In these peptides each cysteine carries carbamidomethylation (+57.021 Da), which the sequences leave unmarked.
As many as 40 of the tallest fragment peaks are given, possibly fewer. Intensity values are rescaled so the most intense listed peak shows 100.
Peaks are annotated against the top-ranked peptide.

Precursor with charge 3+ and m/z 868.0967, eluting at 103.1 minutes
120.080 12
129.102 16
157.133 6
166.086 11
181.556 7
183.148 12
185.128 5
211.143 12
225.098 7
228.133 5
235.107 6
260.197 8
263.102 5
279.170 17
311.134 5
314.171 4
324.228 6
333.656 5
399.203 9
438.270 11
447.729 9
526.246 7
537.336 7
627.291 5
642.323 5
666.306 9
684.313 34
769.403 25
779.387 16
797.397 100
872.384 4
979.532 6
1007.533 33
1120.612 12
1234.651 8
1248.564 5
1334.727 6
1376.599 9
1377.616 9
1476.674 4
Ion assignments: 166.086 (y1+); 279.170 (y2+); 225.098 (b2+); 526.246 (b5+); 627.291 (b6+); 684.313 (b7+); 797.397 (b8+); 399.203 (b8++); 447.729 (b9++); 1007.533 (b10+); 1120.612 (b11+); 1234.651 (b12+); 666.306 (b7-H2O+); 333.656 (b7-H2O++); 779.387 (b8-H2O+); 769.403 (a8+); 979.532 (a10+); 157.133 (internal AL-CO); 183.148 (internal IP-CO); 185.128 (internal AL); 211.143 (internal IP); 228.133 (internal IN); 324.228 (internal IPI); 438.270 (internal PIIN); 537.336 (internal PIINV); 120.080 (imm(F))
Candidate: HSLGMTGIPIINVNNNCATGSTALF
How sure: good
Chemical formula: C111H180N32O36S2
Precursor error: +0.1 ppm
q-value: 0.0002
Source protein: Sterol carrier protein 2 (SCP2, P22307)
Position in protein: 78-102
Taxon: Homo sapiens
Neutral mass: 2601.268 Da
Order not fixed by the main ion series: H1-S2, L3-M5, V13-A23

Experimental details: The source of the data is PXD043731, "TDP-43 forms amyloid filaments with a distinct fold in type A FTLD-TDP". Species of origin: Homo sapiens. Proteins were subjected to digestion with chymotrypsin. The fragmentation method was HCD, and the measurements were made on Orbitrap Eclipse.